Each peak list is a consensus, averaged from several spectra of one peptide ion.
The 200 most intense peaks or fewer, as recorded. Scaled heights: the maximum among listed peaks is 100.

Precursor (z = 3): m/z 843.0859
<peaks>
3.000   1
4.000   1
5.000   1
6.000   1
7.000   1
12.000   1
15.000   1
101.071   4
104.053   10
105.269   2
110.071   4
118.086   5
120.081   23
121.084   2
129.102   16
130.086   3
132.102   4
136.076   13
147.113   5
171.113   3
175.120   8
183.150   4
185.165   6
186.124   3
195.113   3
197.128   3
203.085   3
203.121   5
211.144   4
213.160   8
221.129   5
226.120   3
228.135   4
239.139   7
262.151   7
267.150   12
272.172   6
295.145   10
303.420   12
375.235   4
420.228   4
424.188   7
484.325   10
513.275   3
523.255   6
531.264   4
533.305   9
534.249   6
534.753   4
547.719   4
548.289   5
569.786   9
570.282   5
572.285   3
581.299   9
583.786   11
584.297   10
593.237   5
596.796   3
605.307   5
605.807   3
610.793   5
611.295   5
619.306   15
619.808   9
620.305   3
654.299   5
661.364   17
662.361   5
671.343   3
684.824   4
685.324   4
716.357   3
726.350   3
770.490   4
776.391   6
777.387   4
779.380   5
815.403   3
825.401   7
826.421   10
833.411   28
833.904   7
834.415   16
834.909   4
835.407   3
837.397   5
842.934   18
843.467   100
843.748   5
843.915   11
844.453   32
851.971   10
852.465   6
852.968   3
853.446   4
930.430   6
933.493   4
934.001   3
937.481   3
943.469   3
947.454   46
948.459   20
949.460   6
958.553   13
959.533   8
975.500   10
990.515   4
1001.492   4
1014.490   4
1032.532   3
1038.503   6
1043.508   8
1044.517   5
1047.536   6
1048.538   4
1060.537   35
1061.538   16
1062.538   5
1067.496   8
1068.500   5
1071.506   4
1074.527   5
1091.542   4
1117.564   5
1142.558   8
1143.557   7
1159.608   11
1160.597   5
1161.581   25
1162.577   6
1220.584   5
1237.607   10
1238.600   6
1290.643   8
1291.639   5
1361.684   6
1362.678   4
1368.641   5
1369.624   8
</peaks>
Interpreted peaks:
  101.07 Imm-Q
  104.05 Imm-M
  120.08 Imm-F
  121.08 Imm-F 13C
  171.11 int(VA)
  175.12 y1
  185.17 int(VI-CO)
  186.12 int(KG)
  203.09 int(AM)
  213.16 int(VI)
  228.14 int(IN)
  262.15 y2
  295.15 b2
  375.24 y3
  424.19 b3
  523.26 b4
  533.31 y5
  534.25 b9++
  534.75 b9++ 13C
  583.79 b10++
  584.30 b10++ 13C
  610.79 b11-NH3++
  611.30 b11-NH3++ 13C
  619.31 b11++
  619.81 b11++ 13C
  620.31 b11++ 13C2
  654.30 b5
  661.36 y6
  662.36 y6 13C
  684.82 b12++
  685.32 b12++ 13C
  776.39 y7
  777.39 y7 13C
  779.38 y15-NH3++
  815.40 y8-H2O
  833.41 y8
  834.42 y8 13C
  835.41 y8 13C2
  930.43 y9-NH3
  937.48 y18++
  947.45 y9
  948.46 y9 13C
  949.46 y9 13C2
  1043.51 y10-NH3
  1044.52 y10-NH3 13C
  1060.54 y10
  1061.54 y10 13C
  1062.54 y10 13C2
  1067.50 b9
  1068.50 b9 13C
  1159.61 y11
  1160.60 y11 13C
  1220.58 b11-NH3
  1237.61 b11
  1238.60 b11 13C
  1290.64 y12
  1291.64 y12 13C
  1361.68 y13
  1362.68 y13 13C
  1368.64 b12
  1369.62 b12 13C
Possible sequences:
- FFEVMKGNNVAMVINGDQGTISR (prob. 99%)
Elemental formula: C109H175N31O34S2
Monoisotopic mass: 2526.2359 Da
Cleavages seen: 17 of 22

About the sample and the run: Biological source: Escherichia coli. The experiment used HCD for fragmentation.